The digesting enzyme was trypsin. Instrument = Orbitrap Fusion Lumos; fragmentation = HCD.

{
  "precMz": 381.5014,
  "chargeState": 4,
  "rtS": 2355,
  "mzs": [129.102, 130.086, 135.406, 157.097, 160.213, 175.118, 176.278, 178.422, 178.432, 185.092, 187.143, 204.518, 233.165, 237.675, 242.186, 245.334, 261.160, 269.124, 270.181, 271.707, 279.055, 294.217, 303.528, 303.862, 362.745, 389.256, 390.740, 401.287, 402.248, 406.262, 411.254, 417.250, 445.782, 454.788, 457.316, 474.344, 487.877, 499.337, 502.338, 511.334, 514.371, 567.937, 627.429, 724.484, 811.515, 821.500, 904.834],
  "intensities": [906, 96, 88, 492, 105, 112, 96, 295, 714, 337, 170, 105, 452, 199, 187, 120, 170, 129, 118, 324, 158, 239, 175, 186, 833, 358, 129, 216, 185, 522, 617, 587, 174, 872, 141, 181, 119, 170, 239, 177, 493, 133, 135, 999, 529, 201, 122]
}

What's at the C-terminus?
Lysine, written K.

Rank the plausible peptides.
1. LKFIIPSPKRPVK 99%

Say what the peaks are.
y1-H2O (129.102), y1-NH3 (130.086), b2 (242.186), y8(3+) (303.528), y8(3+) M+1 (303.862), y6(2+) (362.745), b3 (389.256), y7(2+) (406.262), y8-H2O(2+) (445.782), y8(2+) (454.788), a4 (474.344), y4 (499.337), b4 (502.338), y9(2+) (511.334), y5 (627.429), y6 (724.484), y7 (811.515)

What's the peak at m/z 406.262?
m/z 406.262 corresponds to y7(2+), i.e. the last 7 residues (SPKRPVK), charge 2+.

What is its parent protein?
Apolipoprotein B-100 (APOB, P04114), residues 922 to 934.